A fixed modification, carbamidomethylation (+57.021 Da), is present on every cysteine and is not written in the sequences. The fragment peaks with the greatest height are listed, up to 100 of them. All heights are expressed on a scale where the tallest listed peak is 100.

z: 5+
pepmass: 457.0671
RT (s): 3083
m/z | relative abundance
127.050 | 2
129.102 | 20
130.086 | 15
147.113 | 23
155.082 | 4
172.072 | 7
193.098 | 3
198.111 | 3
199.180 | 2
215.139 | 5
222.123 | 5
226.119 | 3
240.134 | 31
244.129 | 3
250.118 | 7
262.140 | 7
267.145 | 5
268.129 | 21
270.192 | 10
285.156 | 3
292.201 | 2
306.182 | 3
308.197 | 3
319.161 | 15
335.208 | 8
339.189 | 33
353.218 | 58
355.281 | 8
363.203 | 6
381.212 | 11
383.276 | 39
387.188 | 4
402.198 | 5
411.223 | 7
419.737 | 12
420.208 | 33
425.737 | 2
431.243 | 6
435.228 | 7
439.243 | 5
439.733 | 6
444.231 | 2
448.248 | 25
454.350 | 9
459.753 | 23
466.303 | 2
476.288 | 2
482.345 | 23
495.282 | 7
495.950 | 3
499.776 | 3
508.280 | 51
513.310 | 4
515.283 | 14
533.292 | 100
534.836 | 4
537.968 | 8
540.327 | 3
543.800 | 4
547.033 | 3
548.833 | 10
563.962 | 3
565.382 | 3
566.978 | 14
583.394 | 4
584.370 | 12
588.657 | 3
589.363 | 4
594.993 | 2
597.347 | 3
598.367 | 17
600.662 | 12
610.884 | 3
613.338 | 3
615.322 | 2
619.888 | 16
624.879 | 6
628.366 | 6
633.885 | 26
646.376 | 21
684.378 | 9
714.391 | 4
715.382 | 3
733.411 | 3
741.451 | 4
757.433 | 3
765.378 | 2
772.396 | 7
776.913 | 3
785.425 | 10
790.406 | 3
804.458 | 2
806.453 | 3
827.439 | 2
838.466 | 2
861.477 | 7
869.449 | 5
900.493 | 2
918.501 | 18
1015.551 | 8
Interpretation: RLLVTSQARAVAPGGATRLTDK, secure
Modified residues: none | Chemical formula: C97H173N33O30 | Bonds covered: 15 of 21 | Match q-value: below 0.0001 | Observed mass: 2280.299 Da
Fragment matches: 508.280 is y10 2+ | 383.276 is b3 | 339.189 is y10 3+ | 633.885 is b12 2+ | 147.113 is y1 | 482.345 is b4 | 459.753 is y9 2+ | 129.102 is y1-H2O | 918.501 is y9 | 598.367 is b11 2+ | 130.086 is y1-NH3 | 566.978 is y17 3+ | 600.662 is y18 3+ | 270.192 is b2 | 548.833 is b10 2+ | 454.350 is a4 | 537.968 is y16 3+ | 1015.551 is y10 | 355.281 is a3 | 262.140 is y2 | 495.282 is y15 3+ | 861.477 is y8 | 431.243 is y8 2+ | 624.879 is b12-H2O 2+ | 215.139 is int LT | 513.310 is b9 2+ | 589.363 is b11-H2O 2+ | 155.082 is int PG | 543.800 is y11 2+ | 583.394 is b5 | 565.382 is b5-H2O | 806.453 is y16 2+ | 226.119 is int APG | 244.129 is y2-H2O | 804.458 is y7 | 292.201 is b5 2+ | 900.493 is y18 2+

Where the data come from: The protein sample was treated with trypsin for digestion. Instrument and fragmentation method: Orbitrap Exploris 480, HCD.